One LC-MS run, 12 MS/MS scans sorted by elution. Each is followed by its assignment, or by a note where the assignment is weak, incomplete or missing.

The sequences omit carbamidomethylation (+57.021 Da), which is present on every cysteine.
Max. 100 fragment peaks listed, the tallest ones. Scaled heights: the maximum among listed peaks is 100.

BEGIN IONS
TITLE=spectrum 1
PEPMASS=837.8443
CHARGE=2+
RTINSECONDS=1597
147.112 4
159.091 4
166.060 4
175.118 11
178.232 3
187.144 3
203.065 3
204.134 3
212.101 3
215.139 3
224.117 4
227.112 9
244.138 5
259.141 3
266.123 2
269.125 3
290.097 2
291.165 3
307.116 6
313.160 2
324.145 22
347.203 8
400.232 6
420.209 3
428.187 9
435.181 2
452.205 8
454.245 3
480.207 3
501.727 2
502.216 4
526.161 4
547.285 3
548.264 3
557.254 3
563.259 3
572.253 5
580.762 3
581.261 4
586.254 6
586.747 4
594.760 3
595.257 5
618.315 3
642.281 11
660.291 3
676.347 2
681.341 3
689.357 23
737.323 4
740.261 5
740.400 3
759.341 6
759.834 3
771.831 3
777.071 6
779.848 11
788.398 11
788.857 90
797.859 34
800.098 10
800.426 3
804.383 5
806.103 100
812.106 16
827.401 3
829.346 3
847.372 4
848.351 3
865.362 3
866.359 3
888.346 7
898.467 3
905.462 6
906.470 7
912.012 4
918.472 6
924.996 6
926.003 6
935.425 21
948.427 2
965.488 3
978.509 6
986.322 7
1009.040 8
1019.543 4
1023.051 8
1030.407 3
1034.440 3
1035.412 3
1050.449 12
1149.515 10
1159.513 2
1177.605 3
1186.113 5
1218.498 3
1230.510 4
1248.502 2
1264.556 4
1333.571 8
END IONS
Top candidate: SRS(+79.97)DVDMDAAAEATR
Est. probability: 98%
Chemical formula: C61H104N21O30PS
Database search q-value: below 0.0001
Protein: Rho guanine nucleotide exchange factor 11 (Arhgef11, Q68FM7)
Taxon: Mus musculus
Identified fragments:
ion	m/z
p-H3PO4(2+)	788.857
y7	689.357
y9	935.425
y10	1050.449
y1	175.118
b6-H3PO4	642.281
y11	1149.515
b4-H3PO4	428.187
b2-NH3	227.112
y3	347.203
y13-H3PO4	1333.571
b8	986.322
b8-H3PO4	888.346
b6	740.261
y8	804.383
b2	244.138
y12	1264.556
b4	526.161
b12-H3PO4	1230.510
y5	547.285
b10-H3PO4	1030.407
y6	618.315
y2-NH3	259.141
b3-H3PO4	313.160

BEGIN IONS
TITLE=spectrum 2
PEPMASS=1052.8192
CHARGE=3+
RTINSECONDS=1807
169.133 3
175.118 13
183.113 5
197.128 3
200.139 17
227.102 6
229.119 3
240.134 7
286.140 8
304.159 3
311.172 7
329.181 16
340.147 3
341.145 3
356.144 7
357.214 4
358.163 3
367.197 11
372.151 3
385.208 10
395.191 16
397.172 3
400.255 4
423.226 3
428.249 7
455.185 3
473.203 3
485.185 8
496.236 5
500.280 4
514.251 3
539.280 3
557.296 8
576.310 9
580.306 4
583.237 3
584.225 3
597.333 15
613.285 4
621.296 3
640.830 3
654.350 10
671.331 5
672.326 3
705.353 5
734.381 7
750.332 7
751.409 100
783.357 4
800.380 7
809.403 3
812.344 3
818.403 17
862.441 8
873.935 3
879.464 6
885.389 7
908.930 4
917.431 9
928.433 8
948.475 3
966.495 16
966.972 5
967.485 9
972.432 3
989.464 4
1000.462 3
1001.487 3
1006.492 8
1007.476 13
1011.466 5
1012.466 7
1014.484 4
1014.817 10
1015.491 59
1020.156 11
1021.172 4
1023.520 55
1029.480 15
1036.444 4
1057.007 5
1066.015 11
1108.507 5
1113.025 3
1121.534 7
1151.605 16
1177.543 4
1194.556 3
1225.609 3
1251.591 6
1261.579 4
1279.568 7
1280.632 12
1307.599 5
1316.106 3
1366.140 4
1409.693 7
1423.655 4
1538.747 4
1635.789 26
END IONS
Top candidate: AKEVENEQTPVS(+79.97)EPEEEKGSQPGPPVER
Est. probability: 99%
Chemical formula: C129H207N36O54P
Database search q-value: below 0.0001
Protein: Band 4.1-like protein 2 (Epb41l2, O70318)
Taxon: Mus musculus
Identified fragments:
ion	m/z
y7	751.409
y19-H3PO4(2+)	1015.491
y10	1023.520
y15	1635.789
y15(2+)	818.403
b2	200.139
y9	966.495
y11	1151.605
b3	329.181
b9	1029.480
y5	597.333
y1	175.118
p-H3PO4(3+)	1020.156
y20-H3PO4(2+)	1066.015
y7-H2O(2+)	367.197
y6	654.350
y11(2+)	576.310
y17-H3PO4(2+)	917.431
b8	928.433
EPEE internal	485.185
y10-NH3	1006.492
b5	557.296
y8-NH3	862.441
b9-NH3	1012.466
b4	428.249
b7	800.380
EPE internal	356.144
b3-H2O	311.172
y7-NH3	734.381
y13	1409.693
EP internal	227.102
y23-H3PO4(2+)	1251.591
y8	879.464
b6	671.331
b9-H2O	1011.466
y13(2+)	705.353
y18-H3PO4(2+)	966.972
b2-NH3	183.113
y4	500.280
b7-NH3	783.357
y14	1538.747
b13-H3PO4	1423.655
y5-NH3	580.306
a4	400.255
PEEEK internal	613.285
KEV internal	357.214
PV internal	197.128
y22-H3PO4(2+)	1194.556
PV-CO internal	169.133
a9	1001.487
b5-H2O	539.280
y24-H3PO4(2+)	1316.106
b11	1225.609
NEQ internal	372.151
y15-H2O(2+)	809.403
y12(2+)	640.830
EV internal	229.119
y2	304.159
y9-H2O	948.475

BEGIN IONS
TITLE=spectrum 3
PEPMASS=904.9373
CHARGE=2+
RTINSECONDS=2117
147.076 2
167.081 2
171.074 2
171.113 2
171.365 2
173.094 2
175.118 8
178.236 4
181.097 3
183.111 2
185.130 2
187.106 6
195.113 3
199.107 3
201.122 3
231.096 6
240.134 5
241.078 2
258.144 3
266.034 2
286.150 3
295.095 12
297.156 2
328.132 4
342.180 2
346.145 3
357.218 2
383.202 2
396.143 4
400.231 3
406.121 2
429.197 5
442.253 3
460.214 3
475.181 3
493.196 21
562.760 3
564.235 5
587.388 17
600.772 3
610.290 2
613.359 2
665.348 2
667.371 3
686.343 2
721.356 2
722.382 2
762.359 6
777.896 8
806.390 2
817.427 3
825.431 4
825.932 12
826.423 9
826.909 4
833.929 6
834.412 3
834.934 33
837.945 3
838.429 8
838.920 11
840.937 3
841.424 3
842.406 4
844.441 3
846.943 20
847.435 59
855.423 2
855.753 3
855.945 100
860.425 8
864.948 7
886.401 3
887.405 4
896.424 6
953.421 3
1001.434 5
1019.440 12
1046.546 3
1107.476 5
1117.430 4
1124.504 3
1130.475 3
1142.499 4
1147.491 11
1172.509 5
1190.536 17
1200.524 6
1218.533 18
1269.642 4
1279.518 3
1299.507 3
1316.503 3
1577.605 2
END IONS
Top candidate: RERPGS(+79.97)TGEGDLVSLR
Est. probability: 85%
Chemical formula: C70H122N25O29P
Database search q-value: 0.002
Protein: G protein-regulated inducer of neurite outgrowth 1 (Gprin1, Q3UNH4)
Taxon: Mus musculus
Identified fragments:
ion	m/z
p-H3PO4(2+)	855.945
y5	587.388
y1	175.118
y15-H3PO4(2+)	777.896
p-NH3(2+)	896.424
y14(2+)	762.359
b10	1107.476
y13-H3PO4	1269.642
b2	286.150
y10	1046.546
b3	442.253
b11-H3PO4(2+)	562.760
b11-H3PO4	1124.504
y3-H2O	357.218
b6-H3PO4	665.348
ERP internal	383.202

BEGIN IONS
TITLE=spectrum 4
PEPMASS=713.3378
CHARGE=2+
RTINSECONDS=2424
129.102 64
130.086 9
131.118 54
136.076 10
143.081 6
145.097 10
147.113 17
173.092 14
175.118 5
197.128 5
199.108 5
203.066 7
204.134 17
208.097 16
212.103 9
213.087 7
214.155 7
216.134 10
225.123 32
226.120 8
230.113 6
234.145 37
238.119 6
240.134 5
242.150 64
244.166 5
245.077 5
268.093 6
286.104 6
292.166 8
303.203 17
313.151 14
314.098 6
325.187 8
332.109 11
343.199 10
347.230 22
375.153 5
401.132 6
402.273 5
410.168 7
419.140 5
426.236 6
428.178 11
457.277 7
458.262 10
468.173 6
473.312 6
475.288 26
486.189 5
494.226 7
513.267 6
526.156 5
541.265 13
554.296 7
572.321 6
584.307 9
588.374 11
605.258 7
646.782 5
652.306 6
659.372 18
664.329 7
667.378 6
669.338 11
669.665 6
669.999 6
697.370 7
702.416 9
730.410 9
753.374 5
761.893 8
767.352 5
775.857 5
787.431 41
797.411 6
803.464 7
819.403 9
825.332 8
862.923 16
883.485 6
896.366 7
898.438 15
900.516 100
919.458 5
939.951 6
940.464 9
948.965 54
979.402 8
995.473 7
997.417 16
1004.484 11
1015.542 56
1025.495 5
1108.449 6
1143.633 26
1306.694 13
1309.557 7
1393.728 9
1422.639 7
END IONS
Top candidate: AAS(+79.97)TDLGAGEAVVGK
Est. probability: 80%
Alternative assignments: AAST(+79.97)DLGAGEAVVGK, 20%
These differ only in where the modification sits.
Protein: R3H domain containing 1 (R3hdm1, E9Q9Q2)
Taxon: Mus musculus
Identified fragments, taking the likeliest candidate:
ion	m/z
y10	900.516
y1-H2O	129.102
y11	1015.542
y9	787.431
y7	659.372
y2	204.134
y3	303.203
y1	147.113
b4-H3PO4	313.151
b6-H3PO4	541.265
b5-H3PO4	428.178
y8	730.410
y1-NH3	130.086
b3-H3PO4	212.103
b2	143.081
y10-NH3	883.485
y5	473.312
b5	526.156
b12-H3PO4	1025.495
y4	402.273
Another precursor seems to contribute: LQTASDESYKDPTNIQLSK (3+), giving y2 234.145, b2 242.150, b3 343.199, y3 347.230, y4 475.288, y5 588.374, y6 702.416, y7 803.464, y10 1143.633, y11 1306.694, y12 1393.728

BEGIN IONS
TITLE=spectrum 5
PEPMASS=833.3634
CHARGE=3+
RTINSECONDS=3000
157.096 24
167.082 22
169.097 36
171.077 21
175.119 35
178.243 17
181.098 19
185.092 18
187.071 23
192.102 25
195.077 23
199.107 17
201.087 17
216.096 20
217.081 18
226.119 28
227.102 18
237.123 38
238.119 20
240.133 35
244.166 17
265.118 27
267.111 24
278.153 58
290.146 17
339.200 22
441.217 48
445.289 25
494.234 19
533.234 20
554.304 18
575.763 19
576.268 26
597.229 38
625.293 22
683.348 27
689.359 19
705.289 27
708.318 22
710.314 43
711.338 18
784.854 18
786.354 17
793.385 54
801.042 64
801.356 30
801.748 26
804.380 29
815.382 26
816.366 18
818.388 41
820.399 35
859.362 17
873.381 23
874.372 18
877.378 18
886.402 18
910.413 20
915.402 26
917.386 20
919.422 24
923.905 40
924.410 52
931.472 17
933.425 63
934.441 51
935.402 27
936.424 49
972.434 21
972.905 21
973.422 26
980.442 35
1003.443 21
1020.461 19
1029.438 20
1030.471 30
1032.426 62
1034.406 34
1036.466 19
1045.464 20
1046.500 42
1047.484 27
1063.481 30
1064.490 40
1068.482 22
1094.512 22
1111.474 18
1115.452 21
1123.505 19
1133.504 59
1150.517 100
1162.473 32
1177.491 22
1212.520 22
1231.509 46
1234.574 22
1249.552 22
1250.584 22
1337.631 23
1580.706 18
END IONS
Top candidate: YTMSRS(+79.97)LDGASVSENHEIYMK
Est. probability: 50%
Alternative assignments: YTMS(+79.97)RSLDGASVSENHEIYMK, 45%
These differ only in where the modification sits.
Identified fragments, taking the likeliest candidate:
ion	m/z
y9	1150.517
y9-NH3	1133.504
y2	278.153
b17-H3PO4(2+) iso1	924.410
y7	934.441
b8-H3PO4	936.424
y3	441.217
b17-H3PO4(2+)	923.905
b10-H3PO4	1064.490
a2	237.123
y6	820.399
b18-H3PO4(2+)	980.442
b8	1034.406
b10	1162.473
y8	1063.481
y5	683.348
b2	265.118
b11-H3PO4(2+)	576.268
b13-H3PO4	1337.631
y10(2+)	625.293
b12-H3PO4	1250.584
b6-H3PO4	708.318
y19-H3PO4(2+)	1068.482
b17(2+)	972.905
y8-H2O	1045.464
b18(2+)	1029.438
GAS internal	216.096
NHEI internal	494.234
y9(2+)	575.763
b15-H3PO4	1580.706
y4	554.304

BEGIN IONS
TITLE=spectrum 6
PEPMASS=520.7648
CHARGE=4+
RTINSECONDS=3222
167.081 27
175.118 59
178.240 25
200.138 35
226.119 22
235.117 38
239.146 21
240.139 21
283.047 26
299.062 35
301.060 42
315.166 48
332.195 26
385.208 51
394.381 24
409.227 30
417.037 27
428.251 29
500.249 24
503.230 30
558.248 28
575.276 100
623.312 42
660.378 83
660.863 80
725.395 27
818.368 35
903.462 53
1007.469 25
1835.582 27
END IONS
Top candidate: AKDLPTFKDNDFLNEGQK
Est. probability: 90%
Chemical formula: C92H142N24O31
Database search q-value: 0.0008
Protein: Phosphatidylinositol 5-phosphate 4-kinase type-2 beta (Pip4k2b, Q80XI4)
Taxon: Mus musculus
Identified fragments:
ion	m/z
y5	575.276
b3	315.166
b11(2+)	623.312
b2	200.138
b4	428.251
y5-NH3	558.248
y3	332.195

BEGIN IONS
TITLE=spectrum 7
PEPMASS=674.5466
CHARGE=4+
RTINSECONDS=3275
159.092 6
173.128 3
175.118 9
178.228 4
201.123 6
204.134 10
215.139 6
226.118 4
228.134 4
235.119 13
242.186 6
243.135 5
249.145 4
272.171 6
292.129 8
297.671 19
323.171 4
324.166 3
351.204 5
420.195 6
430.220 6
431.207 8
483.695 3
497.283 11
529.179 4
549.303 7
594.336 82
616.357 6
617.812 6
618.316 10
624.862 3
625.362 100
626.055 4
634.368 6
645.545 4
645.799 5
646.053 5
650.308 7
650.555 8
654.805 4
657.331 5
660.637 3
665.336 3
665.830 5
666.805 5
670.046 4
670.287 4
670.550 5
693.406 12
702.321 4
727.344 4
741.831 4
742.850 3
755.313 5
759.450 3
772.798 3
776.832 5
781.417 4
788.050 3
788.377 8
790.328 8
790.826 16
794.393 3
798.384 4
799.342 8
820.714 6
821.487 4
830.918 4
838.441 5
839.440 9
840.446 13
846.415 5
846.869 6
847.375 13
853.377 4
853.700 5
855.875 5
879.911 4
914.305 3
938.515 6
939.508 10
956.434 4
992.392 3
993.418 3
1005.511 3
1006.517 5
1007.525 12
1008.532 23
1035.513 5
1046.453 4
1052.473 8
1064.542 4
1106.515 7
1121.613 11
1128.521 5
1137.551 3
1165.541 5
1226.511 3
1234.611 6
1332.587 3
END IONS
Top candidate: HPSYRS(+79.97)EPSLEPESFRS(+79.97)PTFGK
Est. probability: 30%
Alternative assignments: HPS(+79.97)YRSEPSLEPESFRS(+79.97)PTFGK, 25%; HPSYRS(+79.97)EPSLEPES(+79.97)FRSPTFGK, 15%; HPS(+79.97)YRSEPSLEPES(+79.97)FRSPTFGK, 15%
These differ only in where the modification sits.
Protein: Palmitoyltransferase ZDHHC5 (Zdhhc5, Q8VDZ4)
Taxon: Mus musculus
Identified fragments, taking the likeliest candidate:
ion	m/z
y9-H3PO4	1008.532
b2	235.119
y2	204.134
y6-H3PO4	618.316
y9	1106.515
y5	549.303
y11-H3PO4(2+)	617.812
y11-H3PO4	1234.611
b7-H3PO4(2+)	420.195
y3	351.204
y11(2+)	666.805
y15(2+)	879.911
p-H2O(4+)	670.046
p-NH3(4+)	670.287
y21(3+)	853.377
y15-H3PO4(2+)	830.918
b16(3+)	660.637
y11	1332.587
y10-H3PO4	1137.551

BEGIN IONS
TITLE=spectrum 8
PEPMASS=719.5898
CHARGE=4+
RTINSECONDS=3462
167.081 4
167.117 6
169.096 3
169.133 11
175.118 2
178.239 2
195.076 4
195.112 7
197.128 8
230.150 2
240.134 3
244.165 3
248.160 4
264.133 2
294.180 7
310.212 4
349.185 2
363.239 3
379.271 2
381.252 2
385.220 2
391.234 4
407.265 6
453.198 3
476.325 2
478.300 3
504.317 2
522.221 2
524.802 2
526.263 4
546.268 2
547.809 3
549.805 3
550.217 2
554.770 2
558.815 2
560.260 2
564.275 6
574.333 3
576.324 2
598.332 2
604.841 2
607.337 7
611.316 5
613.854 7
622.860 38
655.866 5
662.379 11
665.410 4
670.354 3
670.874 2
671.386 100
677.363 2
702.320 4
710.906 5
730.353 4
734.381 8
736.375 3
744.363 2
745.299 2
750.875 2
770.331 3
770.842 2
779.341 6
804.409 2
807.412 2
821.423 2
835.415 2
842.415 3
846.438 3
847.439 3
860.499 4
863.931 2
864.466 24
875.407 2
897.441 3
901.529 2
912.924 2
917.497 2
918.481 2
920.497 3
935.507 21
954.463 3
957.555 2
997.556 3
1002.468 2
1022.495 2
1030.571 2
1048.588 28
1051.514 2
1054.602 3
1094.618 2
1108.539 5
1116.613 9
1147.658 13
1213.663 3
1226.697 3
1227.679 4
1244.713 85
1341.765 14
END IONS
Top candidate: ESSRDTS(+79.97)PVRSFQPLGPGYGISQSSR
Est. probability: 40%
Alternative assignments: ES(+79.97)SRDTSPVRSFQPLGPGYGISQSSR, 15%; ESS(+79.97)RDTSPVRSFQPLGPGYGISQSSR, 15%; ESSRDT(+79.97)SPVRSFQPLGPGYGISQSSR, 15%
These differ only in where the modification sits.
Identified fragments, taking the likeliest candidate:
ion	m/z
y7	734.381
b13(2+)	779.341
y5	564.275
y11	1108.539
y12(2+)	611.316
b13-H3PO4(2+)	730.353
y10(2+)	526.263
y9	954.463
b13-H2O(2+)	770.331
y8	897.441
b16(2+)	912.924
b16-H3PO4(2+)	863.931
y1	175.118
y10	1051.514
y6	677.363
y5-H2O	546.268
b15-H3PO4(2+)	835.415
y3	349.185
b19-H3PO4(2+)	1022.495
b15-H2O(2+)	875.407
y11(2+)	554.770

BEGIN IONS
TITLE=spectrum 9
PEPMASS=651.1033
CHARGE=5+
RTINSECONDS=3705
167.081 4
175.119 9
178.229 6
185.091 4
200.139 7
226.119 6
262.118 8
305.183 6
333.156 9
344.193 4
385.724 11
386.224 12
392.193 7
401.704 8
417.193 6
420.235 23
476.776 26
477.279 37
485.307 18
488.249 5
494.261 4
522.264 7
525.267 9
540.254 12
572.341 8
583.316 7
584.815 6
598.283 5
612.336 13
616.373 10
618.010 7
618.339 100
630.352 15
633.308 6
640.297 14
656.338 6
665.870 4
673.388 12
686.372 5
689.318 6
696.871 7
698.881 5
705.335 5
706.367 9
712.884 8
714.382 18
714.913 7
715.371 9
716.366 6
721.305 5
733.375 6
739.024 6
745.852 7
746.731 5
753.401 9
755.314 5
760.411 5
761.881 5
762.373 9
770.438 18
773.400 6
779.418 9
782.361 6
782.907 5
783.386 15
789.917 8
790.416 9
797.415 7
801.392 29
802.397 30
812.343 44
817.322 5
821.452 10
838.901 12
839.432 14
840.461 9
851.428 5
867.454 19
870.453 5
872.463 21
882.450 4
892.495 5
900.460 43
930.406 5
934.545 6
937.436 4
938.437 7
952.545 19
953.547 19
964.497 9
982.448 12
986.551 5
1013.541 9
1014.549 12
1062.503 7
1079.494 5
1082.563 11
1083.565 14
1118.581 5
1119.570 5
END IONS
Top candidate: MEGKGDVMSTACGTPGY(+79.97)VAPEVLAQKPYSK
Est. probability: 40%
Alternative assignments: MEGKGDVMSTACGT(+79.97)PGYVAPEVLAQKPYSK, 10%; MEGKGDVMS(+79.97)TACGTPGYVAPEVLAQKPYSK, 5%
These differ only in where the modification sits.
Identified fragments, taking the likeliest candidate:
ion	m/z
y13(3+)	477.279
y11(2+)	630.352
y7	821.452
y17(2+)	964.497
y6-NH3	733.375
y8	934.545
y4	494.261
y12(2+)	665.870

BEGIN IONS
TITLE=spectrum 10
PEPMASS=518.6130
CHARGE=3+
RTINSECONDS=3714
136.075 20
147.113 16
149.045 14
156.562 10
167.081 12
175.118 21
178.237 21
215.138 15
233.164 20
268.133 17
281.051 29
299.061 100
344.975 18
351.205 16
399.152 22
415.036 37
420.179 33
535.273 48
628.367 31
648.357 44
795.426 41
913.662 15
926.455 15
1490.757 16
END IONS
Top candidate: AKELSVMFIETSAK
Est. probability: 90%
Chemical formula: C69H116N16O22S
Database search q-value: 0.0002
Protein: Ras-related protein Rab-6B (Rab6b, P61294)
Taxon: Mus musculus
Identified fragments:
ion	m/z
y5	535.273
y6	648.357
y7	795.426
b6	628.367
y1	147.113

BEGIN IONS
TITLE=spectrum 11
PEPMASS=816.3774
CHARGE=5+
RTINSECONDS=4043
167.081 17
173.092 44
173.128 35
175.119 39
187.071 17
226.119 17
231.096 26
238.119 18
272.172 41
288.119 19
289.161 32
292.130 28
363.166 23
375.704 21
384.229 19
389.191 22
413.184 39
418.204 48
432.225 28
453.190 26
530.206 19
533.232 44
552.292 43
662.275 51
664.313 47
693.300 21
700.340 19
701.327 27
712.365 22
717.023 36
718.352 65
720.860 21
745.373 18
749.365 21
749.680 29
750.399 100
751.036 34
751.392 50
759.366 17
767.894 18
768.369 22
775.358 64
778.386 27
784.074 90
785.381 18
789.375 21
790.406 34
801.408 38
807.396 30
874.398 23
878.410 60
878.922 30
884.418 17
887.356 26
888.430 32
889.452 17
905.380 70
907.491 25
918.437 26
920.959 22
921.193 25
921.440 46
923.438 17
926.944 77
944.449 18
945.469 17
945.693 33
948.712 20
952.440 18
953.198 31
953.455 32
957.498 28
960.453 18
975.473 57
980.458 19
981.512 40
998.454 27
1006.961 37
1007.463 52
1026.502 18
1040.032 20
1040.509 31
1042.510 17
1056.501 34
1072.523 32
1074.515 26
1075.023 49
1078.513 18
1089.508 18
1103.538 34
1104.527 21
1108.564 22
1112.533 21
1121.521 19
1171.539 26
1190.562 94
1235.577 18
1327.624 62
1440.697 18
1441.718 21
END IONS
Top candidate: ATEGLYQANHKS(+79.97)IDKTEVCPWEIHSQSLLEDENR
Est. probability: 75%
Alternative assignments: ATEGLY(+79.97)QANHKSIDKTEVCPWEIHSQSLLEDENR, 15%; AT(+79.97)EGLYQANHKSIDKTEVCPWEIHSQSLLEDENR, 5%
These differ only in where the modification sits.
Protein: Metabotropic glycine receptor (Gpr158, Q8C419)
Taxon: Mus musculus
Identified fragments, taking the likeliest candidate:
ion	m/z
y10	1190.562
y15(2+)	926.944
y6	775.358
y11	1327.624
y14(2+)	878.410
y8	975.473
y16(2+) iso1	1007.463
y5	662.275
y3	418.204
y11(2+)	664.313
y4	533.232
b2	173.092
y1	175.119
PWE internal	413.184
y16(2+)	1006.961
y17(2+)	1056.501
y9	1103.538
y7	888.430
y2	289.161
y24(3+)	998.454
y19(2+)	1171.539
y15-NH3(2+)	918.437
YQA internal	363.166
y12(2+)	720.860
TEG internal	288.119
y12	1440.697
y20(2+)	1235.577
y13(2+)	785.381

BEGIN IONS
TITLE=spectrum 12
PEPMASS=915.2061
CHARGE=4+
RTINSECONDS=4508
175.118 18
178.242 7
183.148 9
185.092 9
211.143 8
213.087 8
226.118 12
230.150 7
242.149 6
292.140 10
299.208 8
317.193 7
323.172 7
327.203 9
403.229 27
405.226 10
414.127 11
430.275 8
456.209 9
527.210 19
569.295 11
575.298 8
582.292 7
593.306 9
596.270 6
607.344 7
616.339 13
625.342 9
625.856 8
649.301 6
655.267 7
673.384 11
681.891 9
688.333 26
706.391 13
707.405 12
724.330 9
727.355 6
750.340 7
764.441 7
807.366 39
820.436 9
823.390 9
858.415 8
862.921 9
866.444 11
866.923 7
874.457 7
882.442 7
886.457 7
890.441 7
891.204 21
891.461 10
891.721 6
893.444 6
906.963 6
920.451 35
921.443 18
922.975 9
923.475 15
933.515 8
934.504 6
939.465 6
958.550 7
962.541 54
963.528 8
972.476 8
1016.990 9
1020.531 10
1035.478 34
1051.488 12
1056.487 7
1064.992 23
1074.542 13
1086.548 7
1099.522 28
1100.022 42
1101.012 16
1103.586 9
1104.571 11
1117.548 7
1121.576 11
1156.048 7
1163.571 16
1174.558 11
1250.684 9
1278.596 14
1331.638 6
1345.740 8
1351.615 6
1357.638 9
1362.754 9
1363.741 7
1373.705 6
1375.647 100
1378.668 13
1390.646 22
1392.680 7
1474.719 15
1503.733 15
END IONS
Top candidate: LPGHSTILNSTKLPSS(+79.97)DNLQVPDKDLGTMDVER
Est. probability: 60%
Alternative assignments: LPGHSTILNSTKLPS(+79.97)SDNLQVPDKDLGTMDVER, 40%
These differ only in where the modification sits.
Protein: Muscarinic acetylcholine receptor M3 (Chrm3, Q9ERZ3)
Taxon: Mus musculus
Identified fragments, taking the likeliest candidate:
ion	m/z
y12	1375.647
y20-H3PO4(2+) iso1	1100.022
y7	807.366
y8	920.451
y9	1035.478
y20-H3PO4(2+)	1099.522
y3	403.229
y12(2+)	688.333
y1	175.118
y10	1163.571
y13	1474.719
b18-H3PO4(2+) iso1	923.475
y11	1278.596
b7	706.391
b12-H2O(2+)	616.339
b13-NH3(2+)	673.384
b11-NH3	1104.571
b11	1121.576
PDKDL internal	569.295
PGH internal	292.140
b10	1020.531
b4	405.226
a2	183.148
b13(2+)	681.891
PS internal	185.092
b13	1362.754
b6	593.306
y12-H2O	1357.638
b18-H3PO4(2+)	922.975
b11-H2O	1103.586
PDKD internal	456.209
b12(2+)	625.342
b13-NH3	1345.740
b6-H2O	575.298
PD internal	213.087
b2	211.143
b9	933.515
y18(2+)	1056.487
y6	750.340
y21-H3PO4(2+)	1156.048
y10(2+)	582.292
TK internal	230.150
LQ internal	242.149
y5	649.301
Another precursor seems to contribute: GVGIISEGNETVEDIAAR (2+), giving y3 317.193, b4 327.203, y4 430.275, y8 874.457, y10 1117.548, y13 1390.646, y14 1503.733

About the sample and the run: The sample originates from Mus musculus. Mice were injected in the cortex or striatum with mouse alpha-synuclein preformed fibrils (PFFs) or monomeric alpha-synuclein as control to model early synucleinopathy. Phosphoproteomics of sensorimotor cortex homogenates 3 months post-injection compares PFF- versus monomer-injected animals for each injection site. Cortex homogenized in ammonium bicarbonate with inhibitors, acetone precipitated, reduced/alkylated (iodoethanol), barocycler trypsin digestion, C18 desalting, PolyMAC phosphopeptide enrichment; nanoLC C18 160-min gradient, Orbitrap Fusion Lumos DDA HCD. The sample: strain: C57; material: sensorimotor cortex homogenate; treatment: alpha-synuclein preformed fibrils; time: 3 months post-injection; extract: phosphopeptide enrichment (PolyMAC). The sample was digested using trypsin. Spectra from Orbitrap Fusion Lumos, fragmentation method HCD.